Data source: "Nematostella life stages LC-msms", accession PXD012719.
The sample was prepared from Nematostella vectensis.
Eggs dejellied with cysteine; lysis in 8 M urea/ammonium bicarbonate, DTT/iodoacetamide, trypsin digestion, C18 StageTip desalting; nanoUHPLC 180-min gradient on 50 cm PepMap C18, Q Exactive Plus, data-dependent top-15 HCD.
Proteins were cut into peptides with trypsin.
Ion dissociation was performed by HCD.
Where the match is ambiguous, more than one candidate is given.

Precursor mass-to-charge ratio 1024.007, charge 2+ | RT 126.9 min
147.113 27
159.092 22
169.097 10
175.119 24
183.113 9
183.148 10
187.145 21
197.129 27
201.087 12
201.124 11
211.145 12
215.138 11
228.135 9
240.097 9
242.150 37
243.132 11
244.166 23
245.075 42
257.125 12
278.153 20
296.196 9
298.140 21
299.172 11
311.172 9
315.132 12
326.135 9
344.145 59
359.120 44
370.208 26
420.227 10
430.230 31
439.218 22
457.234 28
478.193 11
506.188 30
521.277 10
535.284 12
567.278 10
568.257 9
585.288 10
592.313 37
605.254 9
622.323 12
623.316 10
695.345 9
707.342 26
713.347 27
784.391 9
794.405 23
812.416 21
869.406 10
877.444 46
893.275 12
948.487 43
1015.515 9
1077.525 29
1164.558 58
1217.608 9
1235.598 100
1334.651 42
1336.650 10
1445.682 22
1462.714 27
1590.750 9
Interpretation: EDVLQQVASEAGLDATAAMK (99%)
Mods: none | Backbone bonds with an ion: 16 of 19 | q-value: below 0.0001 | Neutral mass: 2045.999 Da | Residues the ladder does not order: E1-D2, G12-L13
Peaks accounted for:
| m/z | ion |
|---|---|
| 147.11 | y1 |
| 278.15 | y2 |
| 420.23 | y4 |
| 521.28 | y5 |
| 592.31 | y6 |
| 707.34 | y7 |
| 877.44 | y9 |
| 948.49 | y10 |
| 1077.53 | y11 |
| 1164.56 | y12 |
| 1235.60 | y13 |
| 1334.65 | y14 |
| 1462.71 | y15 |
| 245.08 | b2 |
| 344.15 | b3 |
| 457.23 | b4 |
| 585.29 | b5 |
| 713.35 | b6 |
| 812.42 | b7 |
| 1445.68 | y15-NH3 |
| 326.14 | b3-H2O |
| 439.22 | b4-H2O |
| 567.28 | b5-H2O |
| 568.26 | b5-NH3 |
| 794.41 | b7-H2O |
| 201.09 | EA internal |
| 228.14 | QV internal |
| 242.15 | LQ internal |
| 257.13 | QQ internal |
| 299.17 | QVA internal |
| 370.21 | LQQ internal |